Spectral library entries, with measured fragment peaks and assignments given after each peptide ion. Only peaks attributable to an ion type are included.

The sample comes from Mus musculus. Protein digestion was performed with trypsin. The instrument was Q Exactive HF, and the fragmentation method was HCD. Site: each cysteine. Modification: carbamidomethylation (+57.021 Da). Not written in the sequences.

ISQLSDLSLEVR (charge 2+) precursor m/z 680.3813
101.072	44	imm Q
175.120	11	y1
201.124	10	b2
216.100	28	int(SQ)
274.189	15	y2
311.173	39	b3-H2O
329.185	30	b3
603.346	34	y5
716.426	33	y6
831.465	27	y7
918.489	100	y8
1031.578	58	y9
1246.674	12	y11
Confidence: 99%